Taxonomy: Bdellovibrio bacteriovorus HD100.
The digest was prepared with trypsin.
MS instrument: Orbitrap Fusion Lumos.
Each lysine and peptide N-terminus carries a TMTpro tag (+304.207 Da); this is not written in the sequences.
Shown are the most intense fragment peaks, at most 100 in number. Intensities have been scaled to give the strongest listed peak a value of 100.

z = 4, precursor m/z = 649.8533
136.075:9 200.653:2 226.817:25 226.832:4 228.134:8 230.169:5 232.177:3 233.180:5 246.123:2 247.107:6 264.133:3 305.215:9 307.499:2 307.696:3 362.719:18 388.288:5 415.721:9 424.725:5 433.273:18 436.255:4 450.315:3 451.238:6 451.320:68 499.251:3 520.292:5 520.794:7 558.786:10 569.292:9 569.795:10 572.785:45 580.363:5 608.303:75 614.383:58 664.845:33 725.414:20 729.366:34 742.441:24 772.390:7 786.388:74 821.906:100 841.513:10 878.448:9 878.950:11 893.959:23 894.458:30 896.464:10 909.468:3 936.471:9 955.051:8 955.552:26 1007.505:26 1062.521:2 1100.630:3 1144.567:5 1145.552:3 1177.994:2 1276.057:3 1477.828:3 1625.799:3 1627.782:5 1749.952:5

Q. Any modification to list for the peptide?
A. No, there is none to report.

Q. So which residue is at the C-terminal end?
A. That is lysine (K).

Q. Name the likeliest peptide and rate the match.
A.
  MEELEAHAIENAIVQYK [99%]

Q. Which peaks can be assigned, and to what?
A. 821.906: b(12)²⁺; 608.303: b(8)²⁺; 786.388: b(11)²⁺; 451.320: y(1); 614.383: y(2); 572.785: b(7)²⁺; 729.366: b(10)²⁺; 664.845: b(9)²⁺; 1007.505: b(6); 742.441: y(3); 725.414: y(3)-NH3; 878.950: b(13)²⁺ 13C; 841.513: y(4); 936.471: b(5); 136.075: Imm-Y; 305.215: intact tag; 878.448: b(13)²⁺; 228.134: int VQ; 1144.567: b(7); 436.255: b(1); 307.696: y(2)²⁺

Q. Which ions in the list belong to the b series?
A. b1, b5, b6, b7, b8, b9, b10, b11, b12 and b13.